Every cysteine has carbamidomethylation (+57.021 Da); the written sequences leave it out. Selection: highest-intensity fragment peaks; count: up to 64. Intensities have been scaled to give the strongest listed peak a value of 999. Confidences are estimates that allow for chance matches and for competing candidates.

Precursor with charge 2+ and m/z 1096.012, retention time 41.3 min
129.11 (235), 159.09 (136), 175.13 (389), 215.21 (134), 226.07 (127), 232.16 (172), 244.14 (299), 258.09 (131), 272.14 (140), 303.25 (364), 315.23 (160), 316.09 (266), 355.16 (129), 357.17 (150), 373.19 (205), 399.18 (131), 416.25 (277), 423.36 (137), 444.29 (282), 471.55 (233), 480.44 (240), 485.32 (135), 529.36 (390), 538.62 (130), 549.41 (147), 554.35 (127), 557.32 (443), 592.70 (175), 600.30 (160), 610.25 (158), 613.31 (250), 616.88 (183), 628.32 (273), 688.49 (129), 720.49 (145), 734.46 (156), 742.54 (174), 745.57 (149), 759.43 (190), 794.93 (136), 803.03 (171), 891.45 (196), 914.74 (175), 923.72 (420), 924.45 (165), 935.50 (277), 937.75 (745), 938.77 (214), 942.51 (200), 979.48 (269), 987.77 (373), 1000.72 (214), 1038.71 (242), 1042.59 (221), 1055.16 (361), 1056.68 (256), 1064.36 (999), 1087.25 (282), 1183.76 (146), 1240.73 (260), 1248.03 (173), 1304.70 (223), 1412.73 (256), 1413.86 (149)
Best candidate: KDEAIAMQGQEVYDRYM(ox)K
How sure: very high
Alternatives: nothing close
Theoretical neutral mass: 2190.0085 Da
Matched intensity: 28%
Bond coverage: 9 of 17
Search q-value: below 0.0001
From protein: Methoxy mycolic acid synthase 1 (MSMEG_0913, A0QQX8)
Protein positions: 250-267
Neutral mass: 2190.009 Da
Order not fixed by the main ion series: K1-D2, G9-V12, Y13-D14, R15-K18
Ions assigned:
y4	613.31
y6	891.45
y10	1304.70
b2	244.14
b3	373.19
b4	444.29
b5	557.32
b6	628.32
b7	759.43
y1-H2O	129.11
b2-H2O	226.07
b3-H2O	355.16
b6-H2O	610.25
a4	416.25
a5	529.36
a6	600.30
precursor-H2O++	1087.25

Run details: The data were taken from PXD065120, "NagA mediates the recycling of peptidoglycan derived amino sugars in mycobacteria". In terms of species, the sample is from Mycolicibacterium smegmatis. Sample conditions: material: whole cells; medium: Middlebrook 7H9; time: mid-exponential phase (OD600 0.8); genotype: wild type. Proteolysis was carried out with trypsin. Mass spectrometer: Orbitrap Fusion. Fragments were measured at unit resolution, so match them within 0.5 m/z.